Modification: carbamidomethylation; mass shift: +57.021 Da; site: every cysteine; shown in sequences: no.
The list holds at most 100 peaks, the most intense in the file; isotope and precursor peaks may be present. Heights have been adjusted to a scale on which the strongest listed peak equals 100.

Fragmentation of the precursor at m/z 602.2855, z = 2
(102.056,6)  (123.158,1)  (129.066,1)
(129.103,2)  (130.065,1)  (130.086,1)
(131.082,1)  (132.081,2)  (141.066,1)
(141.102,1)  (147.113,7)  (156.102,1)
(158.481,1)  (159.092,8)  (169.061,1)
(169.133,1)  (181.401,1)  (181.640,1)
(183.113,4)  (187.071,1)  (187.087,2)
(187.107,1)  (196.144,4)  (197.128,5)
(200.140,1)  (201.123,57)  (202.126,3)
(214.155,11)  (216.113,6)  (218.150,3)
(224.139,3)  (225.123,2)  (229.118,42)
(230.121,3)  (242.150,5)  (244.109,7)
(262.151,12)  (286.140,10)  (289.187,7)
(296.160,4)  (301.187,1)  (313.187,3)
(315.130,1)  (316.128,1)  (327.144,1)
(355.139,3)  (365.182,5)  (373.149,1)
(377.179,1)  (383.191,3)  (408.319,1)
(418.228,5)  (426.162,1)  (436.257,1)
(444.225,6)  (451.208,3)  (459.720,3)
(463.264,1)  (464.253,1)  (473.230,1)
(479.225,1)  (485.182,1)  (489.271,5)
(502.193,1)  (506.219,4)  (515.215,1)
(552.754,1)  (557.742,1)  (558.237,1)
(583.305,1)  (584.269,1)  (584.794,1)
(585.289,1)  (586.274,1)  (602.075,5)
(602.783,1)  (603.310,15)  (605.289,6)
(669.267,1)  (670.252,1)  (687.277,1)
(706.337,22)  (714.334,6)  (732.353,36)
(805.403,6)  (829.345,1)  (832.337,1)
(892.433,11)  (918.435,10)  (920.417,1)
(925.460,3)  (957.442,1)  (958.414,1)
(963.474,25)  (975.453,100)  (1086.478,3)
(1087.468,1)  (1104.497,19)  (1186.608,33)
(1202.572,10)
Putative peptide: VEGWENAEAAK
Estimated confidence: 99%
PTMs: none
Precursor error: -0.3 ppm
Cleavages seen: 9 of 10
Measured neutral mass: 1202.556 Da
Peak annotations: 147.113 -> y1; 218.150 -> y2; 289.187 -> y3; 418.228 -> y4; 489.271 -> y5; 732.353 -> y7; 918.435 -> y8; 459.720 -> y8²⁺; 975.453 -> y9; 1104.497 -> y10; 552.754 -> y10²⁺; 229.118 -> b2; 286.140 -> b3; 129.103 -> y1-H2O; 130.086 -> y1-NH3; 200.140 -> y2-H2O; 451.208 -> y8-NH3²⁺; 957.442 -> y9-H2O; 479.225 -> y9-H2O²⁺; 1086.478 -> y10-H2O; 201.123 -> a2; 169.061 -> internal EG-H2O; 187.071 -> internal EG; 216.113 -> internal GW-CO; 244.109 -> internal GW; 315.130 -> internal ENA; 316.128 -> internal WE; 355.139 -> internal EGW-H2O; 373.149 -> internal EGW; 502.193 -> internal EGWE; 102.056 -> imm E; 159.092 -> imm W; 202.126 -> a2+i; 230.121 -> b2+i

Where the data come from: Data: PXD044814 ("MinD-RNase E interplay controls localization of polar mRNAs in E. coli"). The specimen is from Escherichia coli. Conditions of this sample: strain: chi1488 (minicell-producing); material: minicells (cell poles); extract: anti-GFP pull-down of MS2-GFP-bound RNA, on-bead tryptic digest. Proteolysis: trypsin. Instrument used: Q Exactive Plus. Where isotope peaks gave a fragment's charge, it was converted to its singly charged m/z.